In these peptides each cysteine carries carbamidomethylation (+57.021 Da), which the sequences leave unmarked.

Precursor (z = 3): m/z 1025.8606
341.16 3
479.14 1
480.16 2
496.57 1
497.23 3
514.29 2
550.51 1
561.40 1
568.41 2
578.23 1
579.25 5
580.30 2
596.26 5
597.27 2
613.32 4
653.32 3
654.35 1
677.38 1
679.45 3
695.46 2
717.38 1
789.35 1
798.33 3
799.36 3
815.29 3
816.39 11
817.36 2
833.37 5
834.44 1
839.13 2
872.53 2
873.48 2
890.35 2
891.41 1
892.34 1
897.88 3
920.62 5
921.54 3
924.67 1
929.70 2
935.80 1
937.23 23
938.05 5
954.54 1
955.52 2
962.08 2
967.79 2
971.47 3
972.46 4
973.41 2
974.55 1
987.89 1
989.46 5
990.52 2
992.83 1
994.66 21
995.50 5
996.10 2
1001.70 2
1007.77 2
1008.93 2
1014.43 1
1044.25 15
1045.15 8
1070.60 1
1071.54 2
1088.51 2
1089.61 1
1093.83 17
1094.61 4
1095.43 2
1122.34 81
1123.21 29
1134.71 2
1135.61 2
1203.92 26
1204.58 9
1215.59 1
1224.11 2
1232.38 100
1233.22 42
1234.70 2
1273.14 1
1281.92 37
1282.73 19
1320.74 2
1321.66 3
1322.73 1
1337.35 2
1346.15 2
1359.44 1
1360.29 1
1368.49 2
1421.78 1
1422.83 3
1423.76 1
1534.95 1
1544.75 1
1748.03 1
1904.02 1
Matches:
- GVDNQVGYGVVDPVAALTWDVPKGPAEPPK	99%
Modified residues: none; Calculated monoisotopic mass: 3074.5713 Da; Mass error: -3.7 ppm; Share of listed intensity explained: 64%; Backbone bonds with an ion: 13 of 29; From protein: Mycosin-5 (mycP5, O53945); Residues: 505-534; Organism: Mycobacterium tuberculosis; Neutral mass: 3074.560 Da
Fragment annotation: 341.16 [y3] | 497.23 [b5-NH3] | 596.26 [b6-NH3] | 597.27 [b6-NH3 13C] | 613.32 [b6] | 653.32 [b7-NH3] | 654.35 [b7-NH3 13C] | 815.29 [b8-H2O] | 816.39 [b8-NH3] | 817.36 [b8-NH3 13C] | 833.37 [b8] | 834.44 [b8 13C] | 839.13 [y16(2+)] | 873.48 [b9-NH3] | 920.62 [y9] | 921.54 [y9 13C] | 937.23 [y18(2+)] | 972.46 [b10-NH3] | 973.41 [b10-NH3 13C] | 989.46 [b10] | 990.52 [b10 13C] | 994.66 [y19(2+)] | 1044.25 [y20(2+)] | 1071.54 [b11-NH3] | 1088.51 [b11] | 1089.61 [b11 13C] | 1093.83 [y21(2+)] | 1122.34 [y22(2+)] | 1134.71 [y11] | 1203.92 [y23(2+)] | 1232.38 [y24(2+)] | 1281.92 [y25(2+)] | 1320.74 [y12]

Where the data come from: The sample was taken from Mycobacterium tuberculosis variant bovis BCG. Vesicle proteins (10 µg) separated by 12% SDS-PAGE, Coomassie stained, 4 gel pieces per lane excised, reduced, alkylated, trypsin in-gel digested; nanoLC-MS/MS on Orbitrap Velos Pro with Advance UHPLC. Cleaved with trypsin. Run on LTQ Orbitrap Velos Pro. Low-resolution MS/MS; allow 0.5 m/z on fragment masses.